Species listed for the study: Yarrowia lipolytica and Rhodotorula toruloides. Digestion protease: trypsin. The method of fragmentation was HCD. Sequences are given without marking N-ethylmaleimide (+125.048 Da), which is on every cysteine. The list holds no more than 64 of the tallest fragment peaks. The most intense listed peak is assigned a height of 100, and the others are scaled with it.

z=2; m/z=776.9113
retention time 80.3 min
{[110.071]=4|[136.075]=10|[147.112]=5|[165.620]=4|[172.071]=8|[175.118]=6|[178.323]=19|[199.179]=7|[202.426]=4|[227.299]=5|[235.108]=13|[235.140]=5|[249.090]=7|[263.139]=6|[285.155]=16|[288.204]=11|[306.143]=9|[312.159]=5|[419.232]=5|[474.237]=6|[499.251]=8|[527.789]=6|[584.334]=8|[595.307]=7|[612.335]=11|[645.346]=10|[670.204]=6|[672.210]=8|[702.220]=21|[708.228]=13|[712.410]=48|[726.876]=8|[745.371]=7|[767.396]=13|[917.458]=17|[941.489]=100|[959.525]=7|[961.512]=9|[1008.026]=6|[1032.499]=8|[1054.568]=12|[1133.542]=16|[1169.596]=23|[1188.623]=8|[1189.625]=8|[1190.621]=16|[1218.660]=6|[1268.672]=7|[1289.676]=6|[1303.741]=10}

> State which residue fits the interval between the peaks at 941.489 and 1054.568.
Between the peaks lies a gap of 113.079, matching leucine or isoleucine (L/I), for which the residue mass is 113.084.

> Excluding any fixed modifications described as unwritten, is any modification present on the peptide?
None to report.

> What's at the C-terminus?
The residue is arginine (R).

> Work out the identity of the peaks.
175.118 y1
745.371 y7
941.489 y9
1054.568 y10
527.789 y10++
1169.596 y11
1268.672 y12
172.071 b2
285.155 b3
499.251 b5
612.335 b6
595.307 b6-NH3

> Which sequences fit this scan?
GNIVDIPVGPDMLGR
Est. probability: 0.99

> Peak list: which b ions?
b2, b3, b5 and b6.